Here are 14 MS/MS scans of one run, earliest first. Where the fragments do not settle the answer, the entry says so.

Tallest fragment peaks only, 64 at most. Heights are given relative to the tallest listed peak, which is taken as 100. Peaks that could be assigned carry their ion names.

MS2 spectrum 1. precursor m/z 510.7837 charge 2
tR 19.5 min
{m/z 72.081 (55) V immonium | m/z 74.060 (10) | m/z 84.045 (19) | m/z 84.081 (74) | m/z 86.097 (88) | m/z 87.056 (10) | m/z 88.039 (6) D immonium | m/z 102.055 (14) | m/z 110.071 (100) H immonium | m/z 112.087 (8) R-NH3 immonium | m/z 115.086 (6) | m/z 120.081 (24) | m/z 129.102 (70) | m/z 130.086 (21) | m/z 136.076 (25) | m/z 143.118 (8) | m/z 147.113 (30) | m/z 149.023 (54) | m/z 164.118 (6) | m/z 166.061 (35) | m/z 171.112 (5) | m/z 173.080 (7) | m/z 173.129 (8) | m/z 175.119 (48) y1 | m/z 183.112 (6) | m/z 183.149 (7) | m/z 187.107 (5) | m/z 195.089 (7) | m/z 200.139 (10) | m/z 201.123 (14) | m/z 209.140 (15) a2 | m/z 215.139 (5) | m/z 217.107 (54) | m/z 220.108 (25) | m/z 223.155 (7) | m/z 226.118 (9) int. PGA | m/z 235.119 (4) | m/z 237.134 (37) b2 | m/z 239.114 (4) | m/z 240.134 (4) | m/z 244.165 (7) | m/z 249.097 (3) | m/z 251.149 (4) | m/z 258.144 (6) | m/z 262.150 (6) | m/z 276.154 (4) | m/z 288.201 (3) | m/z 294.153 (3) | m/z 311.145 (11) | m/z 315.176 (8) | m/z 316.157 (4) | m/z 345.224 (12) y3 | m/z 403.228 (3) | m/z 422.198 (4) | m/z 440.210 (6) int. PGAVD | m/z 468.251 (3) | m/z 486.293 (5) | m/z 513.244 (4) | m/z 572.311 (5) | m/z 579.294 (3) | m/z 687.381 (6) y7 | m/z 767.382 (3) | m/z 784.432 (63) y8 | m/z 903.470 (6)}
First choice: VHPGAVDVAR
Posterior probability: 0.90
Order not shown by the fragments: V1-H2, G4-D7, V8-A9

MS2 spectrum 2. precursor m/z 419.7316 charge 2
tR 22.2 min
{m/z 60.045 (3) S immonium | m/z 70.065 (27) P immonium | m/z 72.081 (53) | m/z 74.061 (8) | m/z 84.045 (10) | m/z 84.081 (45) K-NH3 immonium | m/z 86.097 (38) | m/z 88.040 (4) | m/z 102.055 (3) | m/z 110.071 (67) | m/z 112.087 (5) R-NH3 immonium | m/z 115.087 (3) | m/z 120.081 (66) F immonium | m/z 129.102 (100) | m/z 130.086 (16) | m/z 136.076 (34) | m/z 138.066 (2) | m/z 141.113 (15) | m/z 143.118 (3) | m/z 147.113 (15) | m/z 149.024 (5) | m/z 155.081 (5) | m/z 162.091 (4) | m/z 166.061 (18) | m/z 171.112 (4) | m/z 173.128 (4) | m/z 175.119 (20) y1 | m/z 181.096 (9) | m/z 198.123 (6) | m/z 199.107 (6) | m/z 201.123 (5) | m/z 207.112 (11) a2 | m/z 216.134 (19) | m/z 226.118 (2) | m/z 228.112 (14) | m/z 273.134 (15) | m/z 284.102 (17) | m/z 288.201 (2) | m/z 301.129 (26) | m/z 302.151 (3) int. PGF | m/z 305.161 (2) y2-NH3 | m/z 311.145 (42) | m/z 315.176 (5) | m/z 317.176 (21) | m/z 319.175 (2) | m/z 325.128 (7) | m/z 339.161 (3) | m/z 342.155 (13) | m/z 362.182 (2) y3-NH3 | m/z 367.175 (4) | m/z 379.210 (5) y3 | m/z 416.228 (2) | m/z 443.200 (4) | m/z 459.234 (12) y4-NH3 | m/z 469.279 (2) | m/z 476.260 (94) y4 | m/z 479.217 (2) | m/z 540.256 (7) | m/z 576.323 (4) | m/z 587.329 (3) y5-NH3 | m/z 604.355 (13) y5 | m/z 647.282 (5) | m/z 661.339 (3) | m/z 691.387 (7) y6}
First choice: FSKPGFR
Posterior probability: 0.99
Order not shown by the fragments: G5-F6

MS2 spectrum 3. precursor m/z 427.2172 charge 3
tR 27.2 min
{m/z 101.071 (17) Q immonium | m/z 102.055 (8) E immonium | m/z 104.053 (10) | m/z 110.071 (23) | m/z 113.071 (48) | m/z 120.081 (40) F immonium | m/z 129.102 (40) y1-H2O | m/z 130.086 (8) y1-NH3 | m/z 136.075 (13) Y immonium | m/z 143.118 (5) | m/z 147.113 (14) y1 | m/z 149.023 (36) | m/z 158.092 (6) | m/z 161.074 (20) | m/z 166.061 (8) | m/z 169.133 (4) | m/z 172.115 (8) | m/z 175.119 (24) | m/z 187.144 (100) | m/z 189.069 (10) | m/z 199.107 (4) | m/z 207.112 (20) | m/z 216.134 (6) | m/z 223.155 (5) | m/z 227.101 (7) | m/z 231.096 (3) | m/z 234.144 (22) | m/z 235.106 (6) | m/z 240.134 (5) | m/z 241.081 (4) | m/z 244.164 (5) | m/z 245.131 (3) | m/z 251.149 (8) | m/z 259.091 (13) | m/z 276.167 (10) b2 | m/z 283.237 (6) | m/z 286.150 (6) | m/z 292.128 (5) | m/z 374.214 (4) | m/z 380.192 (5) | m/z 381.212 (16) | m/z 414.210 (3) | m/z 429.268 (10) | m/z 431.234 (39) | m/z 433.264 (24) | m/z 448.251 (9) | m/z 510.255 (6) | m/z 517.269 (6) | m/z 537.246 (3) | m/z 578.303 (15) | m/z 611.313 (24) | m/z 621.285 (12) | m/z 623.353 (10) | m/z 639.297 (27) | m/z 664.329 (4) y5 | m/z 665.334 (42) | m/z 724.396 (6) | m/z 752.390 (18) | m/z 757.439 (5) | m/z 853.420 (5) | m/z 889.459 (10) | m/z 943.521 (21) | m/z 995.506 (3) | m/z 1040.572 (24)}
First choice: FKNPEPEYQK
Posterior probability: 0.90
Order not shown by the fragments: F1-K2, N3-E5, P6-Q9
Apparently also in the isolation window: GMSFGAQR (2+, m/z 427.20): 175.119: y1 | 189.069: b2 | 374.214: y3 | 431.234: y4 | 578.303: y5 | 665.334: y6

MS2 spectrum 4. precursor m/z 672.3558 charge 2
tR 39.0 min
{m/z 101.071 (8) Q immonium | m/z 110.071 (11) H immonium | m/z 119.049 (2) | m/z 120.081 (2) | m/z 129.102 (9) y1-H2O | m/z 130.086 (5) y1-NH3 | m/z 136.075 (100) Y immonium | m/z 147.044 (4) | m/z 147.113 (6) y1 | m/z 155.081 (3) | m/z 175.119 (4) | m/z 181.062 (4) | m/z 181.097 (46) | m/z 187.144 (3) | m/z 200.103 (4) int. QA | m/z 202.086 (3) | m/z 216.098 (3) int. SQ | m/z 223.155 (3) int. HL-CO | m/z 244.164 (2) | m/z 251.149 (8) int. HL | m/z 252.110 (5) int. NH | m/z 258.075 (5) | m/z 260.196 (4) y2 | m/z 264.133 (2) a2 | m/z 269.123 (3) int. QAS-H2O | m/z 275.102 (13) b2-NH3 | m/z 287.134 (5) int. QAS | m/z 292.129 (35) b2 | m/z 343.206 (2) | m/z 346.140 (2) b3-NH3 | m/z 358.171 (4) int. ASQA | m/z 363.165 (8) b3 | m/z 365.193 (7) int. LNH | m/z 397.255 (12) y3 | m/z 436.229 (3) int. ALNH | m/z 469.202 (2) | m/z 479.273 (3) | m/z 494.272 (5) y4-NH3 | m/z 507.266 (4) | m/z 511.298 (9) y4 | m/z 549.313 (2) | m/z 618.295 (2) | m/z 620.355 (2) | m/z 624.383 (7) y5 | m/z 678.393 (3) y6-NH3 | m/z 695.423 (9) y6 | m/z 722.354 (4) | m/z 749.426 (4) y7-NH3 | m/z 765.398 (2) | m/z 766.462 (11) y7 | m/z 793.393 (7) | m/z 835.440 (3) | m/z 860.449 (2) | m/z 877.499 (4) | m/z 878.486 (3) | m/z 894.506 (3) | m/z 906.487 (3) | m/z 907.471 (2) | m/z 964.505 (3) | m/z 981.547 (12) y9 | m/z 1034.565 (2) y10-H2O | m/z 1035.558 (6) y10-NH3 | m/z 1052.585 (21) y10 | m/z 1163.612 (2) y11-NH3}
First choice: YQASQAALNHLK
Posterior probability: 0.99
Order not shown by the fragments: Y1-Q2, S4-Q5

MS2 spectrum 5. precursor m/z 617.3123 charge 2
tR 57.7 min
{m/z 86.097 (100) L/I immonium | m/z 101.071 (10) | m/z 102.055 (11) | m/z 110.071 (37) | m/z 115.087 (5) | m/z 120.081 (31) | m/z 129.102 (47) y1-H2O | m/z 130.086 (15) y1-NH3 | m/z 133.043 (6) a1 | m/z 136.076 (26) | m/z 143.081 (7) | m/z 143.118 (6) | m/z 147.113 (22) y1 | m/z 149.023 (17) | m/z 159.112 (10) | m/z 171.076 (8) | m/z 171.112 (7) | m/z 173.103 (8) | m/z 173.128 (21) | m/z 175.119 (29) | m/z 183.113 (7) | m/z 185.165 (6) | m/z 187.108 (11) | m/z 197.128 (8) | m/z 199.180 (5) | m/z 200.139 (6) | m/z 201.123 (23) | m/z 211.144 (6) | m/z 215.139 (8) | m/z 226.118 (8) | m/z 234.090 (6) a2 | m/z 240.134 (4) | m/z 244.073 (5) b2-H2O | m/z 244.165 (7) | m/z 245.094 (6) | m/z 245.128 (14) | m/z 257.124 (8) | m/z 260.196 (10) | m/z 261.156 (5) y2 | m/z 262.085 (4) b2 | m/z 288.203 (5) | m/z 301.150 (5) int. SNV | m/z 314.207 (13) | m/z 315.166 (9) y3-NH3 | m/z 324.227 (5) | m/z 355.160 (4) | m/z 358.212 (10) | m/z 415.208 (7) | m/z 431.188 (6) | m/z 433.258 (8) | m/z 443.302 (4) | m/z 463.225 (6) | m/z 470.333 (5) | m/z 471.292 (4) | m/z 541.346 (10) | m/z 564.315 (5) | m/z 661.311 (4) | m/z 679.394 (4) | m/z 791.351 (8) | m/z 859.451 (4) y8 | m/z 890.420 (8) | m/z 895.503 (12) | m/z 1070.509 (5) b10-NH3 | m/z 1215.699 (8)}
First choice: C[+57.0215]TISNVLNANK
Posterior probability: 0.90
Order not shown by the fragments: C1-T2, S4-A9

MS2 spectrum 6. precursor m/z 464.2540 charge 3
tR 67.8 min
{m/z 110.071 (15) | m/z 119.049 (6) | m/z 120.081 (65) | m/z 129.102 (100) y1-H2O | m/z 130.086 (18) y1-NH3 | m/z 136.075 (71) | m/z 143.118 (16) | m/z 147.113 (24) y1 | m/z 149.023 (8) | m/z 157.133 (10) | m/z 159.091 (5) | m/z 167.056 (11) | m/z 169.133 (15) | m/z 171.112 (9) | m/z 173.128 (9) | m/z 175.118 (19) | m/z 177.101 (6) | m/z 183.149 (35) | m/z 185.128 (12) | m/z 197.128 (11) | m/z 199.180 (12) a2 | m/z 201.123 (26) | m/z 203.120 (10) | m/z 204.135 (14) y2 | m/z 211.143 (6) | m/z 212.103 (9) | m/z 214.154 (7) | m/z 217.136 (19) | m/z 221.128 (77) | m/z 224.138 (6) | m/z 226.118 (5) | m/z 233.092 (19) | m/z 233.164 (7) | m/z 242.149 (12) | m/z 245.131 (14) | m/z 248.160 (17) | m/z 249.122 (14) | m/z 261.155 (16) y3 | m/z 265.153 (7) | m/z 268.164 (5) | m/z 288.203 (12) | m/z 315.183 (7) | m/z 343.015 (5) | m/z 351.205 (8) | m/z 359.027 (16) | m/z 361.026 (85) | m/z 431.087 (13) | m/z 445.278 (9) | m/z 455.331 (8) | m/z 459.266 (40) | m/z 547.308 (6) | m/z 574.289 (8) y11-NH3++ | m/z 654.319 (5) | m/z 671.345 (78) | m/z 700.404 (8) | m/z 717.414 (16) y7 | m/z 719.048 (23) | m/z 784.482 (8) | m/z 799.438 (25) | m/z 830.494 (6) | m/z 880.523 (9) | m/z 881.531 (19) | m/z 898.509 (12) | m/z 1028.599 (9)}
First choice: LLQTMSGRDKGGK
Posterior probability: 0.90
Order not shown by the fragments: L1-S6, G7-K10

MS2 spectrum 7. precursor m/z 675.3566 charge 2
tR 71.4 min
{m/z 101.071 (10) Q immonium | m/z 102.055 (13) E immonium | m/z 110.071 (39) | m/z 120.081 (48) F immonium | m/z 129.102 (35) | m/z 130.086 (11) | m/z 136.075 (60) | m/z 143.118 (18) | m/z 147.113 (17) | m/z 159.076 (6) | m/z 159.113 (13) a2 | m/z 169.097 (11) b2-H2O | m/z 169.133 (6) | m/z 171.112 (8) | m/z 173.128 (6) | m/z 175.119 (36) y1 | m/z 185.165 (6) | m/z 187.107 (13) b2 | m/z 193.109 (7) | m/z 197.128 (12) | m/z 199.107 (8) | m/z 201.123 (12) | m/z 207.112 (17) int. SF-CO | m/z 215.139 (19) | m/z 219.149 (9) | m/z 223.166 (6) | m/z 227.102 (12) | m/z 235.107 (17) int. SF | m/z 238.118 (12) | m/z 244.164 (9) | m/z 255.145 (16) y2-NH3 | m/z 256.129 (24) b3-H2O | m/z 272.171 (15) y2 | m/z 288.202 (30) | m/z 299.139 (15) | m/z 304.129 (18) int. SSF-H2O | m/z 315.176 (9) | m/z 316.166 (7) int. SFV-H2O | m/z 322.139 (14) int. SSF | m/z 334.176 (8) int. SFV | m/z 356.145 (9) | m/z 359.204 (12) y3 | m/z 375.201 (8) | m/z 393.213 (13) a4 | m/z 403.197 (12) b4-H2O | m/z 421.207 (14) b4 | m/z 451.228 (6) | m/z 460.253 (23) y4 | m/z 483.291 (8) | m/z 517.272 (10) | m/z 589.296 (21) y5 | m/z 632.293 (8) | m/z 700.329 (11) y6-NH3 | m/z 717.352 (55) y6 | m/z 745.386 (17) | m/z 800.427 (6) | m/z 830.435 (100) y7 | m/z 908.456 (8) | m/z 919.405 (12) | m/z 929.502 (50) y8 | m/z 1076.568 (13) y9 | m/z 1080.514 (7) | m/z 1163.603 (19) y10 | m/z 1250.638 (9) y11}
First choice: VSSFVIQETSPR
Posterior probability: 0.99
Order not shown by the fragments: none

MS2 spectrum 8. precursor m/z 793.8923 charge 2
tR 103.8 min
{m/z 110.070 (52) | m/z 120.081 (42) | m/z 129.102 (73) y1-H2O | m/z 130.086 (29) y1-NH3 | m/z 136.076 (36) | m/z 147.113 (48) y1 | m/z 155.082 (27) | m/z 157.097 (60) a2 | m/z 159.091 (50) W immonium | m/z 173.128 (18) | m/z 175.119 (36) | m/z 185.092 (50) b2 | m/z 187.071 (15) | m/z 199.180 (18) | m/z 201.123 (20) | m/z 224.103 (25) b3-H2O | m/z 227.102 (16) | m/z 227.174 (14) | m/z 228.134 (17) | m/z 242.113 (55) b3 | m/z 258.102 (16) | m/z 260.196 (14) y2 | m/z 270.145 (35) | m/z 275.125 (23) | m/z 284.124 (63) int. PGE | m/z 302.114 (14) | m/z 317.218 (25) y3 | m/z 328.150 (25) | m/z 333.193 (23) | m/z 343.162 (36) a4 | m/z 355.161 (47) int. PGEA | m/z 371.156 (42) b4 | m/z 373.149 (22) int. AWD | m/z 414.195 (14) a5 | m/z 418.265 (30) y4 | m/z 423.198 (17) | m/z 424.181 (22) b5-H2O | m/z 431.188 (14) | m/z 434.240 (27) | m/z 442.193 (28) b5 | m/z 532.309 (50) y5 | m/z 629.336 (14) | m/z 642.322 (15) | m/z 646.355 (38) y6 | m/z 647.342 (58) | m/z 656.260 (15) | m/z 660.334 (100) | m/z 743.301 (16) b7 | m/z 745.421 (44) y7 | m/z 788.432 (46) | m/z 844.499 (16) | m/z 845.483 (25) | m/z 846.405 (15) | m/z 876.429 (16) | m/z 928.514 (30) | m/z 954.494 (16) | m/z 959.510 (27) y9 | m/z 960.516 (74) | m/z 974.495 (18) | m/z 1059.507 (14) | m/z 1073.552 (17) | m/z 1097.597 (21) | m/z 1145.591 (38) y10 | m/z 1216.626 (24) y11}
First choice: SPGEAWDVVNNTGLK
Posterior probability: 0.99
Order not shown by the fragments: S1-P2

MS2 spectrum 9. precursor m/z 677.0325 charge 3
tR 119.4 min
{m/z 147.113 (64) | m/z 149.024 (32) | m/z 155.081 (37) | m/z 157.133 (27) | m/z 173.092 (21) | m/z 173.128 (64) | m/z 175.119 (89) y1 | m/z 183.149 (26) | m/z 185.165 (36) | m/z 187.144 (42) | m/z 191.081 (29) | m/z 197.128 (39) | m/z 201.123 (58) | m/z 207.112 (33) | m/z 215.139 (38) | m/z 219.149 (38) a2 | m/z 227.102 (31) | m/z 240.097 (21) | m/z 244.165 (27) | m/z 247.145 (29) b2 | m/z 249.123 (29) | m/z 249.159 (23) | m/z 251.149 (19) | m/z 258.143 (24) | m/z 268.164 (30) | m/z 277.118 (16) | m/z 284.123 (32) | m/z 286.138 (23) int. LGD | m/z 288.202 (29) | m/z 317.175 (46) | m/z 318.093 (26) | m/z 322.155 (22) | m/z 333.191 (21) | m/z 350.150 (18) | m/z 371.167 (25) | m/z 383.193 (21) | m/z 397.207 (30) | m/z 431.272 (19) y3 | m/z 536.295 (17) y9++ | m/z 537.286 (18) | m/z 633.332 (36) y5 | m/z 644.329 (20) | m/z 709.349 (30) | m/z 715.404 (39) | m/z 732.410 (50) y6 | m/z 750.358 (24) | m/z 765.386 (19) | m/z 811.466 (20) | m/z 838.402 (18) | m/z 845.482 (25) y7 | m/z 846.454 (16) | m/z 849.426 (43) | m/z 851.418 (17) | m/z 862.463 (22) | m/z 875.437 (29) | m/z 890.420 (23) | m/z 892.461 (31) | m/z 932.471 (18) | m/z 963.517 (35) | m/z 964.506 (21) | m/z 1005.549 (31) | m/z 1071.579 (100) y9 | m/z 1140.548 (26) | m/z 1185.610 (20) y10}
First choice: VFAQLGDLNPELVSDQKR
Posterior probability: 0.90
Order not shown by the fragments: V1-F2, A3-L8, P10-E11, S14-D15, Q16-K17

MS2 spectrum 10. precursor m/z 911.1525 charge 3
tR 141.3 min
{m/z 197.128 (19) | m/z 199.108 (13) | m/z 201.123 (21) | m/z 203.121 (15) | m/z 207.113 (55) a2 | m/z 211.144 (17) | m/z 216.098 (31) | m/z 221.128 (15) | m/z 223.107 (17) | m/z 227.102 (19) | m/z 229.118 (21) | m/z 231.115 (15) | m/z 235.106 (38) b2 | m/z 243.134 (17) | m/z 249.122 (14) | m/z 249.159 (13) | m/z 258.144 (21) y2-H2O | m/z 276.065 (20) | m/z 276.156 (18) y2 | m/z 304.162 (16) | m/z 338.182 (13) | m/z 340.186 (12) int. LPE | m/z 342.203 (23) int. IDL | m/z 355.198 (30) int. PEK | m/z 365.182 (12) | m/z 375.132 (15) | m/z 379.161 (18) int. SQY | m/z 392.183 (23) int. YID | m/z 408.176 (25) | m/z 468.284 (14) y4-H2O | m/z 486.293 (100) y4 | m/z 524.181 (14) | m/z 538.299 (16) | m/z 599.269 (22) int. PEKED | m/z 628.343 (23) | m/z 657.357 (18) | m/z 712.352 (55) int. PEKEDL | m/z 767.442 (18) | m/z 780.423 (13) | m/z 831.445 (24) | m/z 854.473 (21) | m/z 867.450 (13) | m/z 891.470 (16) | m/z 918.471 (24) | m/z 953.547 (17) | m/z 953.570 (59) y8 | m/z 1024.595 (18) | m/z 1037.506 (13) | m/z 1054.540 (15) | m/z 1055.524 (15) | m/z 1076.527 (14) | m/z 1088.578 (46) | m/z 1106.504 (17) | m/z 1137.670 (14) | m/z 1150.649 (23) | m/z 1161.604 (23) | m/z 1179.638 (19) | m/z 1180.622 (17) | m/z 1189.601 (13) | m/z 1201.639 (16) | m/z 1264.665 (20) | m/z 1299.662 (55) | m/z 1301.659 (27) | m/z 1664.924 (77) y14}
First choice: YASQYIDLLPEKEDLPEKLPIEK
Posterior probability: 0.60
Apparently also in the isolation window: SIHTVLESPTEPVTEYNFSSNESHFTSELVLNEDNKEVTK (5+, m/z 911.04): 201.123: b2 | 338.182: b3 | 538.299: b5 | 780.423: b7 | 1076.527: y9 | 1189.601: y10

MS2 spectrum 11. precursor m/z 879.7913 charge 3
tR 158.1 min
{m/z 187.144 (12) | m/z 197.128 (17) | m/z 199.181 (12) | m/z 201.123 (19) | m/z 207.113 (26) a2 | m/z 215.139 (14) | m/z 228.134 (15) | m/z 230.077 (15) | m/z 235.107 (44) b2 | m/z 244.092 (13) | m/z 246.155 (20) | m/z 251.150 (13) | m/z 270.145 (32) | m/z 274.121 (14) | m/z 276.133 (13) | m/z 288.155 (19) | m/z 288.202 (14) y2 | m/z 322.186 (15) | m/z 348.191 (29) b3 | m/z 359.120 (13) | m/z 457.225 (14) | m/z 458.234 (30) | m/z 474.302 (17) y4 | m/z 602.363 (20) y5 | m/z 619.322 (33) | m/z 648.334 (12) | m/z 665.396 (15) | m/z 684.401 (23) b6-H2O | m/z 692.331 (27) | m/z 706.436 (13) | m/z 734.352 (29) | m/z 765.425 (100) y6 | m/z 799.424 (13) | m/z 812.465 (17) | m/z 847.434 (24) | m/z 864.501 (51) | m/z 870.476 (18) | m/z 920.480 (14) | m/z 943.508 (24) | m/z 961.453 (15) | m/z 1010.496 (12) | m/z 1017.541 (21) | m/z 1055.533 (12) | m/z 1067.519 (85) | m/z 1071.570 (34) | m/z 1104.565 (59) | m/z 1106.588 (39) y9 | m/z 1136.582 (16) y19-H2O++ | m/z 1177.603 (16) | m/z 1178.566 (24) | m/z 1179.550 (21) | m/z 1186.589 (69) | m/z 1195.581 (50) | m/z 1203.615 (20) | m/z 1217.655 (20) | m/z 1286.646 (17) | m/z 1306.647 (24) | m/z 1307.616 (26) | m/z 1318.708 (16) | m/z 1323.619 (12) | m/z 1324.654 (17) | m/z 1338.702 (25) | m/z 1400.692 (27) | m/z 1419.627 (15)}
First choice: AYILQLNKEEEEANQVYQSVIR
Posterior probability: 0.90
Order not shown by the fragments: A1-Y2, L4-A13, N14-V16, S19-V20, I21-R22
Apparently also in the isolation window: SSLFQQGYLDMIEAR (2+, m/z 879.43): 246.155: y2 | 288.155: b3 | 619.322: y5 | 734.352: y6 | 847.434: y7 | 1010.496: y8 | 1067.519: y9 | 1195.581: y10

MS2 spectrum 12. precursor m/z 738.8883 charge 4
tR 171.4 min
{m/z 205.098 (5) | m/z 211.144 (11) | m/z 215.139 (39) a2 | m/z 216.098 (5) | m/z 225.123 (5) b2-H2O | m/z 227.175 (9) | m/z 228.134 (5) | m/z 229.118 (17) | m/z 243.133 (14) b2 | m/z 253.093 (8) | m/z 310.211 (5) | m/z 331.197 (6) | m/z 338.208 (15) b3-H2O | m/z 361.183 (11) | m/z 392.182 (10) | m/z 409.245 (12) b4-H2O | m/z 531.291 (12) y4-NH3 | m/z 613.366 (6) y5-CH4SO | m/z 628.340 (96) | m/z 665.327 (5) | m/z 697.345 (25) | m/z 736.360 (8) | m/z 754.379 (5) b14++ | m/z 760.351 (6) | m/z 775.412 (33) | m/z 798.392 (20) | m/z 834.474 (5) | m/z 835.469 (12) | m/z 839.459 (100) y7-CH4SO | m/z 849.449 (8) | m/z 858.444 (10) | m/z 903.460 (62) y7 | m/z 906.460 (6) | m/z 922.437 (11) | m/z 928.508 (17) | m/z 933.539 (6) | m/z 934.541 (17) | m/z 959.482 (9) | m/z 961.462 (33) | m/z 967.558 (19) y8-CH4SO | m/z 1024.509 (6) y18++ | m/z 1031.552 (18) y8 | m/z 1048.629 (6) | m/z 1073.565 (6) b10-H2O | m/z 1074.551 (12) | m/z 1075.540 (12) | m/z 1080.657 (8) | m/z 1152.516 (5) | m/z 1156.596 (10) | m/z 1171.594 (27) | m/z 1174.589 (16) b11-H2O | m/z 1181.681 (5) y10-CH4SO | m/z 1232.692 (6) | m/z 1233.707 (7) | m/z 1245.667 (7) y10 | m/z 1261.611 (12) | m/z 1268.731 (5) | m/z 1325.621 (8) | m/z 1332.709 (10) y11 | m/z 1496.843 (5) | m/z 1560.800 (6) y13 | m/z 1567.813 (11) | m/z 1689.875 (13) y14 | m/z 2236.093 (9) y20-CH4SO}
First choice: ELIALLHDGETAEDLSTLKPEELLM[+15.9949]R
Posterior probability: 0.90
Order not shown by the fragments: E1-L2, I3-D8, G9-A12, T17-L18, P20-R26
Apparently also in the isolation window: DLYANTVLSGGTTM[+15.9949]FPGIADR (3+, m/z 739.03): 229.118: b2 | 361.183: y3 | 392.182: b3 | 628.340: y6 | 775.412: y7 | 922.437: y8

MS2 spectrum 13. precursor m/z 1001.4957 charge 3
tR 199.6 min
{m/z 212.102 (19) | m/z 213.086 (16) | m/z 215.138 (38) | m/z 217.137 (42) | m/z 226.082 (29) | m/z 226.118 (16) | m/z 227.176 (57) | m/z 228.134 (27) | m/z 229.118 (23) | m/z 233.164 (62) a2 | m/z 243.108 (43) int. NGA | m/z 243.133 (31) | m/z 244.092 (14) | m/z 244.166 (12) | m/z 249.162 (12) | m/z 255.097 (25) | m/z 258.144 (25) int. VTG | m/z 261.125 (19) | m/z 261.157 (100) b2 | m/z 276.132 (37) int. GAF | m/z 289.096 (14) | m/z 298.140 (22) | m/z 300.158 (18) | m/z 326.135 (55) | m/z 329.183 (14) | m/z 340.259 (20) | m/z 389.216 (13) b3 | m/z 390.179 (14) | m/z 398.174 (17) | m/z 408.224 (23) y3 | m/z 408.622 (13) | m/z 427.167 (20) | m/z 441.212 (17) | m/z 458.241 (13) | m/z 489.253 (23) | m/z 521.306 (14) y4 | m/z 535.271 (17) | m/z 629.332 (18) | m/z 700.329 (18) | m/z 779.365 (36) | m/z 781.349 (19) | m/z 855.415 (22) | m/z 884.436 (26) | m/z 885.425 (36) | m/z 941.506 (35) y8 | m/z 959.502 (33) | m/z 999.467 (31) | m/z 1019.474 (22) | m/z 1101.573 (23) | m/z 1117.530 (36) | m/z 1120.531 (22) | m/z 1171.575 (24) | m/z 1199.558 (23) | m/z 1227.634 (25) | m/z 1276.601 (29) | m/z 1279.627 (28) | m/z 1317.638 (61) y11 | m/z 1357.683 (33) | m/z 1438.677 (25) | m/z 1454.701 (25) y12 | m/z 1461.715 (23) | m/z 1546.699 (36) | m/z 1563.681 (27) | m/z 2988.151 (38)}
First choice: IFQNLNGAFSDVELHFNDVTGYLFNK
Posterior probability: 0.90
Order not shown by the fragments: I1-F2, N4-L14, F16-D18, V19-Y22, F24-K26

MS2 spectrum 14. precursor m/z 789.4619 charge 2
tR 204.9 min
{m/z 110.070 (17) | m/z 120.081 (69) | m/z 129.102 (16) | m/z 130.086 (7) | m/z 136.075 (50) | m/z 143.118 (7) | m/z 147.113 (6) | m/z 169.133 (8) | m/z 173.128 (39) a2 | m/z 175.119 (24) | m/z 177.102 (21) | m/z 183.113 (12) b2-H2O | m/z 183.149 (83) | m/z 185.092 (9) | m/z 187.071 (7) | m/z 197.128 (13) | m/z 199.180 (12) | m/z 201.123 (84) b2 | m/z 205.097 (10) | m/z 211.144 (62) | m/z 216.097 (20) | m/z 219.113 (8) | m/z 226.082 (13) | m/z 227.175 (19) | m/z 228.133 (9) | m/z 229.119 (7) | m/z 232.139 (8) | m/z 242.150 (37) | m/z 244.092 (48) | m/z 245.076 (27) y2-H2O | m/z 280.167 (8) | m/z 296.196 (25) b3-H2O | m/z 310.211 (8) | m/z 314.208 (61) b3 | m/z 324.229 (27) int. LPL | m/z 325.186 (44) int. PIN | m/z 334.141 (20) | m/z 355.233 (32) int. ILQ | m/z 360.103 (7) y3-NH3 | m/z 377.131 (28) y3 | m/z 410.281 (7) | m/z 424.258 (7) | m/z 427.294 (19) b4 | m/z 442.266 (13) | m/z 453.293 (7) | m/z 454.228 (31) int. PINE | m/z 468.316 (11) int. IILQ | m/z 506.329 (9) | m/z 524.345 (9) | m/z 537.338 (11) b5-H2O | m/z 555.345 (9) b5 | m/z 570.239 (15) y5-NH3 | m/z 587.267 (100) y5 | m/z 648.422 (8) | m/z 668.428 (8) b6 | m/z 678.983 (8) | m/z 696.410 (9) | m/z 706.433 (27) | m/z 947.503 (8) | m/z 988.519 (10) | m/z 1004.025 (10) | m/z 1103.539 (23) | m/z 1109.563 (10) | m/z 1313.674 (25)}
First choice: SIILQLPLIPINED
Posterior probability: 0.99
Order not shown by the fragments: S1-I2, P7-I9, P10-I11, N12-D14

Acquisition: Source organism: Schistosoma mansoni. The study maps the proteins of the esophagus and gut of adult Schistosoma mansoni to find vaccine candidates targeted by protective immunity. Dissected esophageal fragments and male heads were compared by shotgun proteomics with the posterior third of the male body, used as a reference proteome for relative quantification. Sample conditions: material: male posterior third (back end); time: adult, 45 days after mouse infection; sex: male. Proteolytic enzyme: trypsin.